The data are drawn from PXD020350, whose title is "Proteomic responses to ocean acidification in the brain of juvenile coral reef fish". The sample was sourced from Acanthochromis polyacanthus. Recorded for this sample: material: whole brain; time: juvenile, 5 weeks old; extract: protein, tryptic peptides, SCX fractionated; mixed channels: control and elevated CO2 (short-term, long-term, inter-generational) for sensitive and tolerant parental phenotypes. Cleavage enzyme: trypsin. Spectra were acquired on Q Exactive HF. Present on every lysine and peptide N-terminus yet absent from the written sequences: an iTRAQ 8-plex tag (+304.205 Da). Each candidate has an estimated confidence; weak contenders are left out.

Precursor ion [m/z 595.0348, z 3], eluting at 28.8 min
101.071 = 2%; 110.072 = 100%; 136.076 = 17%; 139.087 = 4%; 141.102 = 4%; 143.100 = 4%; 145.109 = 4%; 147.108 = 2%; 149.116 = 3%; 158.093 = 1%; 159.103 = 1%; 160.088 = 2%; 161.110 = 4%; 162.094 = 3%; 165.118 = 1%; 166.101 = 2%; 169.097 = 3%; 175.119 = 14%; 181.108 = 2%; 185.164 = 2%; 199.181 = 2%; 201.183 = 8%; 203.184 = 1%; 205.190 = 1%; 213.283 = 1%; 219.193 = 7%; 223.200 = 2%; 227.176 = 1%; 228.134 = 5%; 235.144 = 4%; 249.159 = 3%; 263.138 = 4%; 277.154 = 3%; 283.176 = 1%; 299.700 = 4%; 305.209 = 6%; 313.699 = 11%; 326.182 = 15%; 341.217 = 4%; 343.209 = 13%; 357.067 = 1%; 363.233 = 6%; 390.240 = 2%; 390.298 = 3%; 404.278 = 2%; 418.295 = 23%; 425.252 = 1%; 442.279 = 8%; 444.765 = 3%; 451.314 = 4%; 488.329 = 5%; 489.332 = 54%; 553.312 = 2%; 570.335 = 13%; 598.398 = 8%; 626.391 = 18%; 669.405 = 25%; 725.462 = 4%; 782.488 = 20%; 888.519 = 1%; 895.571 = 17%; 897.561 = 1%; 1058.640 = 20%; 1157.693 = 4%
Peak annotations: y1 +R at 175.119, y3 +PA at 343.209, y4 +V at 442.279, y5 +Q at 570.335, y6 +V at 669.405, y7 +I at 782.488, y8 +L at 895.571, y9 +Y at 1058.640, y10 +V at 1157.693, b1 +I at 418.295, b2 +A at 489.332, b3 +H at 626.391, b3 2+ at 313.699, b4 +V at 725.462, b4 2+ at 363.233, b5 +Y at 888.519, b5 2+ at 444.765, y1-NH3 at 158.093, y3-NH3 at 326.182, y4-NH3 at 425.252, y5-NH3 at 553.312, y5-NH3 2+ at 277.154, a1 at 390.298, a3 at 598.398, int(PA-CO) at 141.102, int(PA) at 169.097, int(LI-CO) at 199.181, int(LI) at 227.176, int(VQ) at 228.134, int(VY-CO) at 235.144, int(VY) at 263.138, int(IVQ) at 341.217, int(YLI) at 390.240, immonium Q at 101.071, immonium H at 110.072, immonium Y at 136.076, intact tag at 305.209
Top candidate: IAHVYLIVQVPAR, 99%
PTMs: only the fixed ones; Molecular formula: C77[13C]7H139N22[15N]O19; Intensity explained: 85%; Bonds covered: 11 of 12; Neutral mass: 1782.083 Da; Order not shown by the fragments: P11-A12